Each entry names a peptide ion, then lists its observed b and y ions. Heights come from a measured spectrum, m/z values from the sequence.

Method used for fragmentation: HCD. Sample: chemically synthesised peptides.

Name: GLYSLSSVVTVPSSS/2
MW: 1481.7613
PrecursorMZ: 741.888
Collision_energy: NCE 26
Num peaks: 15
106.050 1 y1
171.113 2 b2
193.082 6 y2
280.114 2 y3
377.167 100 y4
421.208 3 b4
476.235 7 y5
534.292 3 b5
577.283 4 y6
621.324 2 b6
676.351 6 y7
775.420 1 y8
807.425 4 b8
906.493 4 b9
1007.541 2 b10

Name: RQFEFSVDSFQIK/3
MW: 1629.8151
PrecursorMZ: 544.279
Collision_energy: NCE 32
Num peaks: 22
147.113 13 y1
260.197 12 y2
281.143 4 b4²⁺
285.167 8 b2
354.677 2 b5²⁺
369.195 2 y6²⁺
388.255 7 y3
398.193 7 b6²⁺
418.729 1 y7²⁺
432.235 19 b3
535.324 16 y4
535.779 2 y9²⁺
561.278 86 b4
622.356 34 y5
708.346 45 b5
737.383 100 y6
795.378 54 b6
836.451 22 y7
894.447 4 b7
923.483 15 y8
1009.474 4 b8
1070.552 2 y9

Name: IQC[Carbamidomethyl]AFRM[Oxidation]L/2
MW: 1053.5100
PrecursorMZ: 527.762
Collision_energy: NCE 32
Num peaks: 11
132.102 11 y1
242.150 41 b2
279.137 4 y2
402.181 7 b3
435.238 13 y3
462.215 32 b7²⁺
471.220 4 y7²⁺
582.307 24 y4
653.344 35 y5
813.375 100 y6
941.433 17 y7

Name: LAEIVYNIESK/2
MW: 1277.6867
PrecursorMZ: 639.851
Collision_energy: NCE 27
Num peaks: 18
147.113 3 y1
185.128 63 b2
234.145 13 y2
314.171 78 b3
363.187 11 y3
426.727 6 y7²⁺
427.255 20 b4
476.271 9 y4
483.269 2 y8²⁺
526.324 6 b5
547.790 2 y9²⁺
590.314 25 y5
753.378 90 y6
803.430 2 b7
852.446 100 y7
965.530 53 y8
1094.573 51 y9
1165.610 22 y10

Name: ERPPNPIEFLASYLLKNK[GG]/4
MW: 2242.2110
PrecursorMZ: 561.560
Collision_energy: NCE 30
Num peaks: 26
261.156 18 y1
286.151 4 b2
297.653 9 b5²⁺
346.180 50 b6²⁺
365.235 4 y5²⁺
375.199 12 y2
383.204 5 b3
402.722 20 b7²⁺
467.243 11 b8²⁺
490.282 4 y7²⁺
503.294 37 y3
525.801 6 y8²⁺
540.777 8 b9²⁺
582.343 4 y9²⁺
594.299 100 b5
597.319 6 b10²⁺
616.378 45 y4
655.877 5 y10²⁺
720.398 11 y11²⁺
729.462 26 y5
804.436 5 b7
892.525 15 y6
933.479 6 b8
979.557 21 y7
1050.594 23 y8
1163.678 5 y9

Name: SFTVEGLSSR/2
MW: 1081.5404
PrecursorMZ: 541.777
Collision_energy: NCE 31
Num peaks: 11
175.119 3 y1
235.108 30 b2
262.151 4 y2
336.155 20 b3
349.183 12 y3
374.203 2 y7²⁺
462.267 6 y4
519.289 59 y5
648.331 100 y6
747.400 44 y7
848.447 80 y8

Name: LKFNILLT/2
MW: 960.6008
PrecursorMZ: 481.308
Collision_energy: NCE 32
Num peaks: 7
120.066 100 y1
233.150 47 y2
242.186 12 b2
503.298 25 b4
616.382 99 b5
729.466 69 b6
842.550 9 b7

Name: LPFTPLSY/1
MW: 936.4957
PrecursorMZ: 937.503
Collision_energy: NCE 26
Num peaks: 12
211.144 18 b2
269.113 5 y2
358.213 6 b3
382.197 2 y3
459.260 63 b4
479.250 100 y4
556.313 8 b5
580.298 27 y5
669.397 25 b6
727.366 2 y6
756.429 19 b7
824.419 17 y7

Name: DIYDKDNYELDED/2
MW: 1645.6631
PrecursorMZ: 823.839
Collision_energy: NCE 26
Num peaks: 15
229.118 79 b2
263.087 34 y2
378.114 36 y3
392.182 14 b3
491.198 24 y4
578.743 16 b9²⁺
635.304 30 b5
750.330 26 b6
864.373 19 b7
1027.437 30 b8
1156.479 100 b9
1255.496 18 y10
1269.563 46 b10
1384.590 40 b11
1418.559 46 y11

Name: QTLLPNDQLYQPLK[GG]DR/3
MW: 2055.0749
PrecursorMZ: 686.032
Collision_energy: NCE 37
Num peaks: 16
175.119 20 y1
230.114 11 b2
290.146 6 y2
343.198 11 b3
371.714 7 y5²⁺
456.282 8 b4
532.284 11 y3
645.368 11 y4
667.377 2 b6
742.421 100 y5
870.479 17 y6
910.463 3 b8
1033.542 44 y7
1146.627 9 y8
1274.685 4 y9
1389.712 3 y10

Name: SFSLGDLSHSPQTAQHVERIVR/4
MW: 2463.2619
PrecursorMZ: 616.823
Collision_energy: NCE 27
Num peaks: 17
175.119 2 y1
235.108 12 b2
322.140 5 b3
478.604 2 y12³⁺
553.301 2 y14³⁺
582.312 3 y15³⁺
604.847 2 y10²⁺
620.006 5 y16³⁺
658.349 7 y17³⁺
677.356 49 y18³⁺
715.050 21 y19³⁺
717.402 11 y12²⁺
744.061 100 y20³⁺
760.918 8 y13²⁺
829.448 6 y14²⁺
872.964 6 y15²⁺
1015.530 2 y18²⁺

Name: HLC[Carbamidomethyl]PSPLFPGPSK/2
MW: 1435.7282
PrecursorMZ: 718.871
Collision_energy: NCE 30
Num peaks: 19
147.113 3 y1
234.145 1 y2
251.150 80 b2
331.198 14 y3
388.219 11 y4
411.181 20 b3
485.272 100 y5
513.785 2 y10²⁺
593.800 6 y11²⁺
595.266 4 b5
632.340 18 y6
805.403 7 b7
842.477 18 y8
929.509 6 y9
952.471 30 b8
1026.562 58 y10
1106.545 7 b10
1186.593 56 y11
1299.677 12 y12

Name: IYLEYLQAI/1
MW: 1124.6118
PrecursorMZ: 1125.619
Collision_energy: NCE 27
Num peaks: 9
277.155 65 b2
331.198 15 y3
390.239 36 b3
444.282 7 y4
519.281 84 b4
682.345 100 b5
795.429 42 b6
923.487 25 b7
994.524 29 b8